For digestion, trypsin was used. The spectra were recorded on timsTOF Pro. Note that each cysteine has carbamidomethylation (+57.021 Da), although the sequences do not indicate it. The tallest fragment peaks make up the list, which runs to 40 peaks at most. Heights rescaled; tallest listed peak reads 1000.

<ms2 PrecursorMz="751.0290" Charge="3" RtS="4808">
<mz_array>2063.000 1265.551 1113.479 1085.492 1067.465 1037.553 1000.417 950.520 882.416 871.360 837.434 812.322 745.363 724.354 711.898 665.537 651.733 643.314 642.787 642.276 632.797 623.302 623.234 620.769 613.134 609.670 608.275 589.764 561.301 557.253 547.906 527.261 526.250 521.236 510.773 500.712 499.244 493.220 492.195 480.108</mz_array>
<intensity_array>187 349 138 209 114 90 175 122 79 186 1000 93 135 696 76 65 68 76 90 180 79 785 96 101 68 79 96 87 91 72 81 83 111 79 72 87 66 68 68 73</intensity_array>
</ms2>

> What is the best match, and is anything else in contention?
TSLEGHMDELTSLLTPYSEK (99%)

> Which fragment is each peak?
500.712 (b9++), 510.773 (y9-NH3++), 526.250 (y4+), 557.253 (b10++), 561.301 (y10-NH3++), 623.302 (y5+), 642.276 (b12-H2O++), 724.354 (y6+), 745.363 (p-NH3+++), 837.434 (y7+), 871.360 (b8+), 882.416 (y15++), 950.520 (y8+), 1000.417 (b9+), 1037.553 (y9+), 1085.492 (a10+), 1113.479 (b10+), 2063.000 (y18+)

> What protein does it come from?
Apolipoprotein Eb (LOC109057792, A0A9Q9YXU4, Cyprinus carpio), residues 282 to 301; it is shared, with other genes numbering 2.

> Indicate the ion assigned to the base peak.
The peak at m/z 837.434 is the ion y7+, which here means the last 7 residues (LTPYSEK), charge 1+.

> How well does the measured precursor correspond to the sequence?
Calculation gives m/z 751.0315, hence an error of -3.3 ppm.